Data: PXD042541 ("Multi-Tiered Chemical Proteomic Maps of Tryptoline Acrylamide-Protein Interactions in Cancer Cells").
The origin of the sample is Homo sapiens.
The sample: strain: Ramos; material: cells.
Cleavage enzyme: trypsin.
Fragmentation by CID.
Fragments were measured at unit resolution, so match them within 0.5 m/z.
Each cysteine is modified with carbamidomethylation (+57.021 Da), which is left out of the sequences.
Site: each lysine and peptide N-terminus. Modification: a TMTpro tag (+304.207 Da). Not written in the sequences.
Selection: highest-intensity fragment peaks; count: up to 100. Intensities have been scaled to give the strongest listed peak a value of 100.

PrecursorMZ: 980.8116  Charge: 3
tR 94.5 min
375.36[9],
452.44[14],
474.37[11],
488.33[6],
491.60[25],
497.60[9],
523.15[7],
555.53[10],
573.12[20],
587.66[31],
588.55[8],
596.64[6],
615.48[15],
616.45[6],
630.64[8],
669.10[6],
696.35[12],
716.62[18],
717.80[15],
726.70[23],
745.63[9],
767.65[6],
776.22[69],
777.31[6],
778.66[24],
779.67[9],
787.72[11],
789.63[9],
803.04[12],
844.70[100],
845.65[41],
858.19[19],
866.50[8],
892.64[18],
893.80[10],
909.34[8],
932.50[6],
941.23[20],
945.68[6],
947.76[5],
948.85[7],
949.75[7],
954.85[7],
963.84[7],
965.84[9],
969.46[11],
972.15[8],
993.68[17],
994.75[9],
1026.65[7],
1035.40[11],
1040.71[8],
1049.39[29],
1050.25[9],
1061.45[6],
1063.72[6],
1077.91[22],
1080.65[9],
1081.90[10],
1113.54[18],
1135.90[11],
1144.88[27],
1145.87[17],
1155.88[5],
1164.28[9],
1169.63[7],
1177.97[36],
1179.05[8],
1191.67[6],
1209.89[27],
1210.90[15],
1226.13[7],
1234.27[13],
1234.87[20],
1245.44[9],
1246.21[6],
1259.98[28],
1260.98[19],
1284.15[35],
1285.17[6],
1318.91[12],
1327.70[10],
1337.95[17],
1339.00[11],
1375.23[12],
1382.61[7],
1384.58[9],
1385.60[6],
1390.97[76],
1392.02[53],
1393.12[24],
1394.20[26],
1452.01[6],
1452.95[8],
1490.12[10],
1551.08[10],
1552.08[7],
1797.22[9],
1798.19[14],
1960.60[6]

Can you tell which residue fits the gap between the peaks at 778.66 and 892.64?
Spacing 113.98 -> asparagine (N), residue mass 114.04.

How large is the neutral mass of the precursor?
With 1.00728 as the proton mass, (m/z − 1.00728) × 3 = 2939.413 Da.

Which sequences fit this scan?
1) FYYNTSEQNVMDYHGAEIVSLR (confident)

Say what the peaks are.
- y_8, 844.70
- y_12, 1390.97
- b_10++ or y_20+++, 776.22
- y_12 iso1, 1392.02
- y_8 iso1, 845.65
- b_17++, 1177.97
- y_5, 587.66
- b_14++, 1049.39
- y_11, 1259.98
- b_7, 1209.89
- y_10, 1144.88
- y_9++ or y_13-H2O+++, 491.60
- b_3, 778.66
- b_9++, 726.70
- b_15++, 1077.91
- y_10++, 573.12
- y_11 iso1, 1260.98
- y_6, 716.62
- b_4, 892.64
- b_5, 993.68
- y_10 iso1, 1145.87
- b_8, 1337.95
- b_7 iso1, 1210.90
- b_1, 452.44
- b_18++, 1234.27
- b_8 iso1, 1339.00
- y_7, 787.72
- b_4 iso1, 893.80
- y_13, 1490.12
- b_10, 1551.08
- y_13+++ or b_5++, 497.60
- b_3 iso1, 779.67
- y_13++, 745.63
- b_6, 1080.65
- b_5 iso1, 994.75
- y_3, 375.36
- y_17-H2O++ or a_5, 965.84
- y_21++, 1245.44
- y_11++, 630.64
- y_5 iso1, 588.55
- b_10 iso1, 1552.08
- y_9-H2O, 963.84
- b_9, 1452.01
- b_6-NH3, 1063.72

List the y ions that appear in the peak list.
y3, y5, y6, y7, y8, y10, y11, y12, y13 and y21.

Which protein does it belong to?
Uncharacterized protein C3orf38 (C3orf38, Q5JPI3), residues 180 to 201.

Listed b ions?
b1, b3, b4, b5, b6, b7, b8, b9, b10, b14, b15, b17 and b18.

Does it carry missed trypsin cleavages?
There are none.